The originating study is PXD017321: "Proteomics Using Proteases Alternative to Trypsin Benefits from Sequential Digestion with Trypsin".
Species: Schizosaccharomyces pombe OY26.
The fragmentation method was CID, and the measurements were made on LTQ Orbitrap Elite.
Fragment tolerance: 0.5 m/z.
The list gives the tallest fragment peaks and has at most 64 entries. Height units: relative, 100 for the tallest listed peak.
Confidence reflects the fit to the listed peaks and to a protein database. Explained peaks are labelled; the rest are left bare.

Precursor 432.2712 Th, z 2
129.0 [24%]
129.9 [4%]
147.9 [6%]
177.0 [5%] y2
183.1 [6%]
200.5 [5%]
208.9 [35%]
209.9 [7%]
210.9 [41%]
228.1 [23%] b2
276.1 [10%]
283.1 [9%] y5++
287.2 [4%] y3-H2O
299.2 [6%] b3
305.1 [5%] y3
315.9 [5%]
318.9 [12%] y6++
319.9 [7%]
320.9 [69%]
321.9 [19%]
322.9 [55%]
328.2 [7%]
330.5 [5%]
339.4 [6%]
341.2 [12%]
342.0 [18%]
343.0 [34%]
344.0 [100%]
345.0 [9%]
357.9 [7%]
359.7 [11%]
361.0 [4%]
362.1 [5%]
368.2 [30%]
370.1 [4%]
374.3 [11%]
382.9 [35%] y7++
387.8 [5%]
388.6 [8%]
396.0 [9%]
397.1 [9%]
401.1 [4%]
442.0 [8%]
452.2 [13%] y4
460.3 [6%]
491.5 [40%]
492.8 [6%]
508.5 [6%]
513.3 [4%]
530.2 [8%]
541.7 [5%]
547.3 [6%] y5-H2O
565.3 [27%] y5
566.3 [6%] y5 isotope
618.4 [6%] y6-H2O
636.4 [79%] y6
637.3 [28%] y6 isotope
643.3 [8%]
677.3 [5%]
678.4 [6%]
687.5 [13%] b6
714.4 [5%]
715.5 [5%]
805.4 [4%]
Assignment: VKAIFKSA, secure
Calculated monoisotopic mass: 862.5276 Da
Bonds covered: 6 of 7
Source protein: Alcohol dehydrogenase 4 (adh4, Q09669)
Residues: 414-421
Taxon: Schizosaccharomyces pombe
Measured neutral mass: 862.528 Da
Termini: one end was not made by the enzyme